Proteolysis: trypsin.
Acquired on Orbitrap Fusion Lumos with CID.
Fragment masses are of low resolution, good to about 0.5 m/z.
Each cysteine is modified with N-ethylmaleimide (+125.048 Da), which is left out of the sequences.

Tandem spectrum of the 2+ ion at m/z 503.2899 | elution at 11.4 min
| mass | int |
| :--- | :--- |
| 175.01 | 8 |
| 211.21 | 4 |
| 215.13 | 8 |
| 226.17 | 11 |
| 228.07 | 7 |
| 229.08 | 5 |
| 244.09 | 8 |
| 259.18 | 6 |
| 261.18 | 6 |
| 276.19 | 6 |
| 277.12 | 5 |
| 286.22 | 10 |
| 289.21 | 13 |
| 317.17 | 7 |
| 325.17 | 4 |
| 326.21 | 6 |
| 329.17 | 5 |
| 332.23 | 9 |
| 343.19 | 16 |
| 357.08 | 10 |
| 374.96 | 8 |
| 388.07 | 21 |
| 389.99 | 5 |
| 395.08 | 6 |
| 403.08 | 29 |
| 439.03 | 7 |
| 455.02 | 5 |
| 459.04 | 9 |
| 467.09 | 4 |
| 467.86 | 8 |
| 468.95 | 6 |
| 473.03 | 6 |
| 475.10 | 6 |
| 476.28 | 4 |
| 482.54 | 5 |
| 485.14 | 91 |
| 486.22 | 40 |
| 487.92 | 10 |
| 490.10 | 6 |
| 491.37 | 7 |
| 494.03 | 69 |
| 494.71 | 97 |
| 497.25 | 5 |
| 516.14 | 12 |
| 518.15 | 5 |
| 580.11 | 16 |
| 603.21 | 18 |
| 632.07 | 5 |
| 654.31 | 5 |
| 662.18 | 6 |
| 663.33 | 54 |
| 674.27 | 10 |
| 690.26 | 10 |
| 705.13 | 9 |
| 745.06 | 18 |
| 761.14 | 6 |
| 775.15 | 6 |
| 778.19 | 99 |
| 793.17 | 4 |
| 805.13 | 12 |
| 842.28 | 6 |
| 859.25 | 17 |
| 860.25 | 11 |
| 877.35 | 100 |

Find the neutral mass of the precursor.
The value is 1004.565 Da, the product of (m/z − 1.00728) and 2.

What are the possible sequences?
KVDFIAANK [firm, 99%]

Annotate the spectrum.
261.18 y2, 403.08 y4, 516.14 y5, 663.33 y6, 778.19 y7, 877.35 y8, 228.07 b2, 343.19 b3, 490.10 b4, 603.21 b5, 674.27 b6, 745.06 b7, 859.25 b8, 244.09 y2-NH3, 325.17 b3-H2O, 473.03 b4-NH3, 842.28 b8-NH3, 332.23 y3 or y6^2+, 494.03 precursor-H2O^2+, 860.25 b8 13C

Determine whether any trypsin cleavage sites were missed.
Uncut after K1; total 1.

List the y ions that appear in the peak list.
y2, y4, y5, y6, y7 and y8.